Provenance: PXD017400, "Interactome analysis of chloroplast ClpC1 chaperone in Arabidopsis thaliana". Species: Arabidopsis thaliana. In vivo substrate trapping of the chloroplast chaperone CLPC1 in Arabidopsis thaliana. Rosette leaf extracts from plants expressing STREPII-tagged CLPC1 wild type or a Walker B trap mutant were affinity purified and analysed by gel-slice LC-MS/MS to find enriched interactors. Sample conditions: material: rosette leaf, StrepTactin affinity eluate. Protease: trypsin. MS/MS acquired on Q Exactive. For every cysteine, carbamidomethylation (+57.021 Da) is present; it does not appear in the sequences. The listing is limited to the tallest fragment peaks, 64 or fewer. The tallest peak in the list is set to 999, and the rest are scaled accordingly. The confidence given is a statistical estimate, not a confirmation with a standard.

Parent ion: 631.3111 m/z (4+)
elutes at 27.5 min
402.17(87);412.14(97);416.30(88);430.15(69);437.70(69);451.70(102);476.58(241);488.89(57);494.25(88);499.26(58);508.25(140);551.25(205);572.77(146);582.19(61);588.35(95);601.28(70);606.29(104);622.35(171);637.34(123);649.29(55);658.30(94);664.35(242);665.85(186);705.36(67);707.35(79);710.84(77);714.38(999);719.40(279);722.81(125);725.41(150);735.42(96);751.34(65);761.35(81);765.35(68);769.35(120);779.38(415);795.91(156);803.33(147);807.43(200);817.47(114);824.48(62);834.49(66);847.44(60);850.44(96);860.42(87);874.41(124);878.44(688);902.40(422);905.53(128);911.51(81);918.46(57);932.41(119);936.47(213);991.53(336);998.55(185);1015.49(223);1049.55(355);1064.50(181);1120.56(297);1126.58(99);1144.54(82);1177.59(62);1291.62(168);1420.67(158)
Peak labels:
y3 +KLR 416.30
y5 +GD 588.35
y6 +H 725.41
y7 +V 824.48
y8 +S 911.51
y9 +S 998.55
y10 +Q 1126.58
y11 2+ +F 637.34
y12 2+ +G 665.85
y13 2+ +P 714.38
y13 3+ 476.58
y14 2+ +Y 795.91
b6 606.29
b7 +Y 769.35
b8 +Y 932.41
y13-H2O 2+ 705.36
y20-H2O 2+ 1120.56
b7-H2O 751.34
Top hit: YTGGQVYYYPGFQSSVHGDKLR - 99%
Modifications: none
Elemental formula: C116H164N30O34
Theoretical neutral mass: 2521.2026 Da
Precursor mass error: +5.0 ppm
Bonds covered: 13 of 21
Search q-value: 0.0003
Measured neutral mass: 2521.215 Da
Residues whose order the peaks leave open: Y1-V6, G18-D19, K20-R22